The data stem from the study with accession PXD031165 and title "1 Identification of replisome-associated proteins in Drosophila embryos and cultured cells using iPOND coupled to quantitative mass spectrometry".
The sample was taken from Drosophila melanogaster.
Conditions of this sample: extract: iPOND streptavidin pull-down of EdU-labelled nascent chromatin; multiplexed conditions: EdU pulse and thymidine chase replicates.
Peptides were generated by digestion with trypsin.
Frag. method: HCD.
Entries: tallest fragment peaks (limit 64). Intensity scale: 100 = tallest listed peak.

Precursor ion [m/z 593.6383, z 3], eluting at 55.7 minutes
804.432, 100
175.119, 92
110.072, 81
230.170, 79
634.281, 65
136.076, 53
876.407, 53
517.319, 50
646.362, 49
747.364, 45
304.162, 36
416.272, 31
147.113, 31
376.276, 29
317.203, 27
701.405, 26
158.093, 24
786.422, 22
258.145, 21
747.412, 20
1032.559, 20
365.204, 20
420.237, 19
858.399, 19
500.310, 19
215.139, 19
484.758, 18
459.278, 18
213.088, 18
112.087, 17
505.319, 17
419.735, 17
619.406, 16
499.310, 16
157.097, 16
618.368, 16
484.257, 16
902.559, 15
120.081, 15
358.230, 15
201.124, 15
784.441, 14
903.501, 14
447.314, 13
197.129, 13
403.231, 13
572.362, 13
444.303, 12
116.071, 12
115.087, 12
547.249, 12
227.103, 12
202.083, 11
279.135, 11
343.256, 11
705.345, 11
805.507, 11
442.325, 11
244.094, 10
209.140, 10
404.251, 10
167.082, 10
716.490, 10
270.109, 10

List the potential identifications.
[TMT6plex]-SVTETGVELSNEER, 99%

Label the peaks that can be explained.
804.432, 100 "b6+"
175.119, 92 "y1+"
110.072, 81 "unassigned"
230.170, 79 "intact tag"
634.281, 65 "y5+"
136.076, 53 "unassigned"
876.407, 53 "y7+"
517.319, 50 "b3+"
646.362, 49 "b4+"
747.364, 45 "y6+"
304.162, 36 "y2+"
416.272, 31 "b2+"
147.113, 31 "unassigned"
376.276, 29 "unassigned"
317.203, 27 "b1+"
701.405, 26 "unassigned"
158.093, 24 "y1-NH3+"
786.422, 22 "b6-H2O+"
258.145, 21 "internal TGV"
747.412, 20 "b5+"
1032.559, 20 "unassigned"
365.204, 20 "unassigned"
420.237, 19 "unassigned"
858.399, 19 "y7-H2O+"
500.310, 19 "unassigned"
215.139, 19 "unassigned"
484.758, 18 "unassigned"
459.278, 18 "unassigned"
213.088, 18 "unassigned"
112.087, 17 "immonium R-NH3"
505.319, 17 "unassigned"
419.735, 17 "unassigned"
619.406, 16 "unassigned"
499.310, 16 "b3-H2O+"
157.097, 16 "internal GV"
618.368, 16 "a4+"
484.257, 16 "unassigned"
902.559, 15 "unassigned"
120.081, 15 "unassigned"
358.230, 15 "unassigned"
201.124, 15 "internal VT"
784.441, 14 "unassigned"
903.501, 14 "b7+"
447.314, 13 "unassigned"
197.129, 13 "unassigned"
403.231, 13 "unassigned"
572.362, 13 "unassigned"
444.303, 12 "unassigned"
116.071, 12 "unassigned"
115.087, 12 "unassigned"
547.249, 12 "y4+"
227.103, 12 "unassigned"
202.083, 11 "internal SN"
279.135, 11 "unassigned"
343.256, 11 "unassigned"
705.345, 11 "unassigned"
805.507, 11 "unassigned"
442.325, 11 "unassigned"
244.094, 10 "internal NE"
209.140, 10 "unassigned"
404.251, 10 "unassigned"
167.082, 10 "unassigned"
716.490, 10 "unassigned"
270.109, 10 "unassigned"

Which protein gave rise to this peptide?
14-3-3 protein zeta (14-3-3zeta, P29310), residues 31 to 44; number of other genes with the same peptide: 1.

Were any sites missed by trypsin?
The peptide contains none.

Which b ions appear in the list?
b1, b2, b3, b4, b5, b6 and b7.

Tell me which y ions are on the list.
y1, y2, y4, y5, y6 and y7.